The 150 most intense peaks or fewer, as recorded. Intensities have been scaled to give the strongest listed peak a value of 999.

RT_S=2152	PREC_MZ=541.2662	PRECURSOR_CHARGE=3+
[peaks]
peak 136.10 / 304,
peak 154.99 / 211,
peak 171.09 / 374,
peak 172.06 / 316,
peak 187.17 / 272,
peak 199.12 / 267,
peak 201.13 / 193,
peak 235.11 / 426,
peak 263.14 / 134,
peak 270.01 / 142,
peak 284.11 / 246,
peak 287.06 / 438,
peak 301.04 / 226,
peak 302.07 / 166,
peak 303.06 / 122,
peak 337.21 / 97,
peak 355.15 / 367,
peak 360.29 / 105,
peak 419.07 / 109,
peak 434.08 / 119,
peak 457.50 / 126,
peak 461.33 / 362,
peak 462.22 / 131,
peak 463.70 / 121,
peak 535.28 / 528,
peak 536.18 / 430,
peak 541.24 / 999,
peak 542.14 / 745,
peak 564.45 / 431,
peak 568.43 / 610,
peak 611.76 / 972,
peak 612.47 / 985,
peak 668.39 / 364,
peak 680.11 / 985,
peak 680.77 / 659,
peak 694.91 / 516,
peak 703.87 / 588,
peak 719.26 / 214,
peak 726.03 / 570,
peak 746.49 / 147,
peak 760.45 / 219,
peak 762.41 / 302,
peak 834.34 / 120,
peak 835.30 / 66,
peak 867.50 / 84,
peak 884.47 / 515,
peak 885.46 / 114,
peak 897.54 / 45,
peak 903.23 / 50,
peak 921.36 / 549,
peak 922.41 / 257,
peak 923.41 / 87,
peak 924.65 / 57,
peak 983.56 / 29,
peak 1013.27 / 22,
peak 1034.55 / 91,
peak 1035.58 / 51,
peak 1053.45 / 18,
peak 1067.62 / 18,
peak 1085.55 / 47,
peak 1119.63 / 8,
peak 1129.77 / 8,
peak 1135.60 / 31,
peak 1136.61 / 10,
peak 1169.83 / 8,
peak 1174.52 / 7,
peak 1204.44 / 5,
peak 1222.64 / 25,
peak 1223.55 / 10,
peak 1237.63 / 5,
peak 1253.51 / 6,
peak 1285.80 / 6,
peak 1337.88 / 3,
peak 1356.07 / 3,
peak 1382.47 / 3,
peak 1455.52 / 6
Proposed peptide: GNDLSTISDTSPMKR
Estimated probability: 99%
Chemical formula: C65H112N20O26S | Matched intensity: 33% | Backbone bonds with an ion: 9 of 14 | Protein's organism: Mus musculus
Fragment matches: 434.08 y3, 719.26 y6, 360.29 y6++, 834.34 y7, 921.36 y8, 461.33 y8++, 1034.55 y9, 1135.60 y10, 568.43 y10++, 1222.64 y11, 611.76 y11++, 668.39 y12++, 726.03 y13++, 287.06 b3, 903.23 b9, 154.99 b2-NH3, 270.01 b3-NH3, 535.28 p-H2O+++, 835.30 y7 isotope, 922.41 y8 isotope, 1035.58 y9 isotope, 1136.61 y10 isotope, 1223.55 y11 isotope

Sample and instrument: The sample is from Mus musculus. Sample conditions: strain: Swiss; material: brain synaptic membrane fraction; time: postnatal day 15. The protease used was trypsin. The measurements used Orbitrap Fusion as the mass spectrometer and HCD for fragmentation. Fragment m/z values are accurate only to about 0.5.